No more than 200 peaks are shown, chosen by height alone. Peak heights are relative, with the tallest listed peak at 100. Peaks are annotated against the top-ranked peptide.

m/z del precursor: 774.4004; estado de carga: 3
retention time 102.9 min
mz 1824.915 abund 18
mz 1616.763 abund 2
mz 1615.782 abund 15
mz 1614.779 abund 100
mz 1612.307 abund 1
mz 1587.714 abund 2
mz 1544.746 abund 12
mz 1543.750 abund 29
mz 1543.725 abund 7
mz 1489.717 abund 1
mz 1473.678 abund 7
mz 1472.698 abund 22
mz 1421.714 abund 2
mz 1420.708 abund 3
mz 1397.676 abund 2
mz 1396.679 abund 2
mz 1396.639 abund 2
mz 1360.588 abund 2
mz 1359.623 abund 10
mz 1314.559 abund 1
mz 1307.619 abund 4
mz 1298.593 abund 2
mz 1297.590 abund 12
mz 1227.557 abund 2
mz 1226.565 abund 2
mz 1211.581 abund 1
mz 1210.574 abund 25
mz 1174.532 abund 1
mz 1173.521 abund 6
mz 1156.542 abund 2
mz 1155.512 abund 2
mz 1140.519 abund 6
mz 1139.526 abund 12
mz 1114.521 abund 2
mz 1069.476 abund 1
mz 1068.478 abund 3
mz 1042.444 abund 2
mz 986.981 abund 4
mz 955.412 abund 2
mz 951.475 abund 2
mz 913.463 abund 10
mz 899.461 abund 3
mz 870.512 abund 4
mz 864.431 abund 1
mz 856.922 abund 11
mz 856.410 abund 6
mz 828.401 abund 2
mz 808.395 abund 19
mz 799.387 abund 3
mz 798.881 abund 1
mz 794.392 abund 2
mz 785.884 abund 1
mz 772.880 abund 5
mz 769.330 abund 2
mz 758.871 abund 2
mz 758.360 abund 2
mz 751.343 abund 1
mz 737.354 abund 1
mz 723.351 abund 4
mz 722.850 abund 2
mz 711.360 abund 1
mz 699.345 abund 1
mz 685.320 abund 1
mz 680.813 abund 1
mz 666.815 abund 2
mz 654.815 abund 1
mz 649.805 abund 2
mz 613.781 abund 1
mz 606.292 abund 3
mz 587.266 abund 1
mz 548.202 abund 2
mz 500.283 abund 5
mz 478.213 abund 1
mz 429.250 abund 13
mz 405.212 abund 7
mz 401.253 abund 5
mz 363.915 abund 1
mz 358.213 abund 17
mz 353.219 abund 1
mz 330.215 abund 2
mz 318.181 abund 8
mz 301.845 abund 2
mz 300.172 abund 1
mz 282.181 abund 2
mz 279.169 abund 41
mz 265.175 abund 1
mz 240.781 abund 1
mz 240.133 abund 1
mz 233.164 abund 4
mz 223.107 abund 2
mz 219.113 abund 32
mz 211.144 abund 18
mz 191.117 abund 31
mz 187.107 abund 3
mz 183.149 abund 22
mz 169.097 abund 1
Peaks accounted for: y2 (279.169); b2 (219.113); b3 (318.181); b4 (405.212); b8 (864.431); b11 (1173.521); b11++ (587.266); b12 (1359.623); b13 (1472.698); b14 (1543.750); b15 (1614.779); b16++ (856.410); b17 (1824.915); b3-H2O (300.172); b11-H2O (1155.512); b15-H2O++ (798.881); b15-NH3++ (799.387); a2 (191.117); internal-AP (169.097); internal-PI-CO (183.149); internal-VS (187.107); internal-PI (211.144); internal-AAP (240.133); internal-API (282.181); internal-LAAP (353.219); internal-PIF (358.213); internal-APIF (429.250); b11 isotope (1174.532); b14 isotope (1544.746); b15 isotope (1615.782)
Leading candidate: AFVSPPQHGHDWLAAPIFAFL [0.99]
PTMs: none | Chemical formula: C114H157N27O26 | Error: +0.0 ppm | Backbone bonds with an ion: 12 of 20 | Protein match: Metallo-beta-lactamase domain-containing protein (SMACR_07719, A0A8S8ZB48) | Species: Sordaria macrospora | Neutral mass: 2320.179 Da | Specificity: one end was not made by the enzyme | Residues whose order the peaks leave open: A1-F2, P5-H8, G9-D11, F18-A19, F20-L21

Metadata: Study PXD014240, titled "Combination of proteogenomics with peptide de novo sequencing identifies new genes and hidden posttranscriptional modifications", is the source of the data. Derived from Sordaria macrospora. The peptides come from proteins digested with trypsin.